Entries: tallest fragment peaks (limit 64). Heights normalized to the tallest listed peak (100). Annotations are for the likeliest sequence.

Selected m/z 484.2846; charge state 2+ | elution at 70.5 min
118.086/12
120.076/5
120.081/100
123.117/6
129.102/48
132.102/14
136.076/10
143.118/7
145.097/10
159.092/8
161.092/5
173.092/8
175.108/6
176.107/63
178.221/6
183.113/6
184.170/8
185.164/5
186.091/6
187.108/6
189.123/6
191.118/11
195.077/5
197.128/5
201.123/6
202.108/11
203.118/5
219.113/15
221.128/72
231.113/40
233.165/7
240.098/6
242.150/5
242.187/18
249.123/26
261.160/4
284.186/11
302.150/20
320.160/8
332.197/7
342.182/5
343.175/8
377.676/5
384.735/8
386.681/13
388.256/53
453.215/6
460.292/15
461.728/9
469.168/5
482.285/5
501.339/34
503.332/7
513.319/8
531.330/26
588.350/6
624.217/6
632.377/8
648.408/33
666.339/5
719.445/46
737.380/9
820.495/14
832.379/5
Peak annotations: 132.10 y1 +L; 189.12 y2 +G; 388.26 y4 +KA; 501.34 y5 +I; 648.41 y6 +F; 719.45 y7 +A; 820.50 y8 +T; 249.12 b2 +FT; 320.16 b3 +A; 242.15 y3-H2O; 231.11 b2-H2O; 302.15 b3-H2O; 221.13 a2; 145.10 internal-TA-CO; 173.09 internal-TA; 191.12 internal-AF-CO; 219.11 internal-AF; 233.17 internal-FI-CO; 242.19 internal-IK; 261.16 internal-FI; 332.20 internal-AFI; 460.29 internal-AFIK; 120.08 Imm-F
Matches:
1) FTAFIKAGL 0.99
Calculated monoisotopic mass: 966.5539 Da | Matched intensity: 59% | Bonds covered: 7 of 8 | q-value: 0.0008 | Protein's organism: Homo sapiens | Neutral mass: 966.555 Da | Order taken from the database: K6-A7

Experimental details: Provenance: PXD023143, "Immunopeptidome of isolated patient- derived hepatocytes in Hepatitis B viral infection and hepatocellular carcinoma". The sample was prepared from Homo sapiens. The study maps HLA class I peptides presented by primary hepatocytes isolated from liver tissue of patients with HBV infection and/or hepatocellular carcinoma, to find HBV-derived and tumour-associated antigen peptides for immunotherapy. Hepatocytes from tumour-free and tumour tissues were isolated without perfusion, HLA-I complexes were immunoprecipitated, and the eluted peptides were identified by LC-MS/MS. Sample details: extract: HLA-I bound peptides (immunoprecipitation). Note that the peptides were measured with no protease digestion. The instrument in this experiment was Orbitrap Fusion Lumos; ions were fragmented by HCD.